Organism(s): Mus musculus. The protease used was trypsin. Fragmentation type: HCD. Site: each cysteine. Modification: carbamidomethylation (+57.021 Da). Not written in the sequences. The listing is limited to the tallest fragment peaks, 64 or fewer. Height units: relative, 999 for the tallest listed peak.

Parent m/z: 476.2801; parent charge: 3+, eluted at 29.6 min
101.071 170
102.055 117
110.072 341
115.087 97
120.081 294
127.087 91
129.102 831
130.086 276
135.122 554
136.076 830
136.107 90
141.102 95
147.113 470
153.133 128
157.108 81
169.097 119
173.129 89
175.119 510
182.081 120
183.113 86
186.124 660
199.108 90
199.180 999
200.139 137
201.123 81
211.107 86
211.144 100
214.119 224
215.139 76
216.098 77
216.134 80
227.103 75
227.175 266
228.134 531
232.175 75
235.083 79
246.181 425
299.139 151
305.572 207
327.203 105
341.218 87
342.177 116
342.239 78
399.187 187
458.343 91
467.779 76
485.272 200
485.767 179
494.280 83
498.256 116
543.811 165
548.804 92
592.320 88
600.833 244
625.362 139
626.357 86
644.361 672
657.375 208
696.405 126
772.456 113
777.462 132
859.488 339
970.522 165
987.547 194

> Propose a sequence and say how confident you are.
ILNVQSKPTAEVK, probability 99%

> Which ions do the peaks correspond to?
  147.11 y1+
  246.18 y2+
  644.36 y6+
  772.46 y7+
  859.49 y8+
  987.55 y9+
  494.28 y9++
  543.81 y10++
  600.83 y11++
  657.38 y12++
  227.18 b2+
  341.22 b3+
  129.10 y1-H2O+
  130.09 y1-NH3+
  970.52 y9-NH3+
  485.27 y9-H2O++
  485.77 y9-NH3++
  592.32 y11-NH3++
  199.18 a2+
  327.20 int. LNV
  342.18 int. NVQ
  399.19 int. PTAE
  498.26 int. PTAEV
  101.07 imm Q
  102.06 imm E

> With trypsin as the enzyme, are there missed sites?
No missed sites.

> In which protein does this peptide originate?
Titin (Ttn, A2ASS6), residues 34183 to 34195.

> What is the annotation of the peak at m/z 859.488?
m/z 859.488 is identified as y8+, representing the last 8 residues (SKPTAEVK), charge 1+.